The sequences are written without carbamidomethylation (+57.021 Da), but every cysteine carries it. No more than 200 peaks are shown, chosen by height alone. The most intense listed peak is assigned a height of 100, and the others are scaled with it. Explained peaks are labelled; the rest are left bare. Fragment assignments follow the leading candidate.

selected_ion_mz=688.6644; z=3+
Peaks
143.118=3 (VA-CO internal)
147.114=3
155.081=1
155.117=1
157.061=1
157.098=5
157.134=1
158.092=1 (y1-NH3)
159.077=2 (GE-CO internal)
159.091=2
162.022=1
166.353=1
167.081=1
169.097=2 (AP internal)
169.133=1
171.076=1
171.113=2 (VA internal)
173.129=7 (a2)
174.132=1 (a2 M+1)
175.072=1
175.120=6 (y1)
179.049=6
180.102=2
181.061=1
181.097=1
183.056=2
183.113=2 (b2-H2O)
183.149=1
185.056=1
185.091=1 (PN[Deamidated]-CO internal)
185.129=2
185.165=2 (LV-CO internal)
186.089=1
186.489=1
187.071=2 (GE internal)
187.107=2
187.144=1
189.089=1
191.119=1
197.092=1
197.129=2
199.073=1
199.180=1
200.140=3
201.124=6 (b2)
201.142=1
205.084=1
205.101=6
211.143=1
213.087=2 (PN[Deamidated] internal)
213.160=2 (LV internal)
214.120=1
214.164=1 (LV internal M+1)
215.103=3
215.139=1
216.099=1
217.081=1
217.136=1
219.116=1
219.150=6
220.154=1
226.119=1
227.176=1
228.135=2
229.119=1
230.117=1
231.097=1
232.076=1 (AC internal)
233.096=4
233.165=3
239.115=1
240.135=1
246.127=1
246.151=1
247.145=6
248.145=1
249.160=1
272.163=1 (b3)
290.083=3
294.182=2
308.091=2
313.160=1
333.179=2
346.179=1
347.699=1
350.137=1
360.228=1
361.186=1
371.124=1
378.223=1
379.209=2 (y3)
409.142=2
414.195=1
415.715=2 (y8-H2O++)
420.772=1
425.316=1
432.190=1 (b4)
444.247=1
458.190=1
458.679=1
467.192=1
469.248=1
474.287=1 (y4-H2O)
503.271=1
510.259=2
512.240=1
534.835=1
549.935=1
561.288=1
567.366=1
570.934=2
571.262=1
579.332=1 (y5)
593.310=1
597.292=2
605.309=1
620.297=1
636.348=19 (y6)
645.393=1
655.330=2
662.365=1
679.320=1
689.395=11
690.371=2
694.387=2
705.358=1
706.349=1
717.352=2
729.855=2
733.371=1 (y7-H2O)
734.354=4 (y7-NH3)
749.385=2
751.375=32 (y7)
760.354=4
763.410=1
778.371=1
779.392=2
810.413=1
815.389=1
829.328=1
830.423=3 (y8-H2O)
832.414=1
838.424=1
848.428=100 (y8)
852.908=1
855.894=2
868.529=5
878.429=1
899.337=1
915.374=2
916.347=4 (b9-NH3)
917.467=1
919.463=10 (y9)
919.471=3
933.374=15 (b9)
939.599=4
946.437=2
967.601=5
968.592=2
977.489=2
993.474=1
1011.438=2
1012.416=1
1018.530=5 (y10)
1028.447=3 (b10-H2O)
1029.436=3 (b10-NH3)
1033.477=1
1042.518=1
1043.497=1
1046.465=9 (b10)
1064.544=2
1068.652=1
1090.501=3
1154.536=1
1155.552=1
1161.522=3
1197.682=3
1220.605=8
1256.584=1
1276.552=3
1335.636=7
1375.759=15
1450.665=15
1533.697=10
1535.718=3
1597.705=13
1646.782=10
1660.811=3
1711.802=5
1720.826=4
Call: TVACNSNGELVAPN[Deamidated]GSIGFR
Confidence: highly likely, 90%
Next best: none close
Mass error: -1.4 ppm
Backbone bonds with an ion: 12 of 19
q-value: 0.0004
Source protein: nitrate reductase (quinone) (HWQ14_14855, A0A7H8UGL1)
Residues: 375-394
Measured neutral mass: 2062.971 Da

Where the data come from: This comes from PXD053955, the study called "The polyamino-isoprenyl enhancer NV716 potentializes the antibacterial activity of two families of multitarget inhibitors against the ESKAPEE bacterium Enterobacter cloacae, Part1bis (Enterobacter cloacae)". Source organism: Enterobacter cloacae. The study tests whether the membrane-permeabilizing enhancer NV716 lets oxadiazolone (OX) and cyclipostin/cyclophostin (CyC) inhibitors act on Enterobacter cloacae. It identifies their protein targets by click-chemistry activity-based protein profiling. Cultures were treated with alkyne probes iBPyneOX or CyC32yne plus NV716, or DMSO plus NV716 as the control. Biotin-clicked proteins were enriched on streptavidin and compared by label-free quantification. Sample conditions: strain: ATCC 23355; material: cell lysate; extract: streptavidin enrichment of click-labelled proteins. Proteins were cut into peptides with trypsin. What were the spectra measured on? Q Exactive Plus. Fragment m/z values are singly charged equivalents where a charge could be assigned, and as recorded otherwise.